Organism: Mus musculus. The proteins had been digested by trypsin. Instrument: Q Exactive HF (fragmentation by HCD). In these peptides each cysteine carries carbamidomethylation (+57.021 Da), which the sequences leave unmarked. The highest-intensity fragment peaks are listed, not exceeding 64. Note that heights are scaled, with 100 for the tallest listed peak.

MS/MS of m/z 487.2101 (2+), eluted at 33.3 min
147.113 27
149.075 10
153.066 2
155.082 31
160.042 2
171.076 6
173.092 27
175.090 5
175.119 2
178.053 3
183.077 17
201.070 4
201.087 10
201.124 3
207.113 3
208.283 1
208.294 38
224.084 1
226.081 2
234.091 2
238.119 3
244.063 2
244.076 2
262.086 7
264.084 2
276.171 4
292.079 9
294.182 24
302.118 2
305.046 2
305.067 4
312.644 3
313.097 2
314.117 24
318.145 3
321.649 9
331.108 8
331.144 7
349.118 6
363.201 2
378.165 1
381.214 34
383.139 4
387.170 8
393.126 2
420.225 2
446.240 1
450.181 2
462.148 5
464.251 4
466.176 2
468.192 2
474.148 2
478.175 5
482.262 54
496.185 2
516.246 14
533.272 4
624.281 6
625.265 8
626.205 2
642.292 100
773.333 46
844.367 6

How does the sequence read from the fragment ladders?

At charge 2+, a precursor m/z of 487.2101 gives a neutral mass of 972.406 Da.

Stepping through the y ions from the C-terminus, beginning from water plus a proton (19.018):
y1 147.113: +128.095 = K
y2 294.182: +147.069 = F
y3 381.214: +87.032 = S
y4 482.262: +101.048 = T
y5 642.292: +160.030 = C(+57.02)
y6 773.333: +131.041 = M
y7 844.367: +71.034 = A
Last y -> MH+ (whole peptide): 129.05 = E

Match = EAMCTSFK, mass (calc.) = 972.404 Da.

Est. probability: 99%
Identified fragments:
147.113 → y1
294.182 → y2
381.214 → y3
482.262 → y4
642.292 → y5
321.649 → y5++
773.333 → y6
387.170 → y6++
844.367 → y7
201.087 → b2
276.171 → y2-H2O
363.201 → y3-H2O
464.251 → y4-H2O
624.281 → y5-H2O
625.265 → y5-NH3
312.644 → y5-H2O++
378.165 → y6-H2O++
183.077 → b2-H2O
314.117 → b3-H2O
474.148 → b4-H2O
173.092 → a2
234.091 → internal-CT-CO
244.076 → internal-CT-H2O
262.086 → internal-CT
264.084 → internal-MC-CO
292.079 → internal-MC
331.108 → internal-CTS-H2O
349.118 → internal-CTS
393.126 → internal-MCT
496.185 → internal-CTSF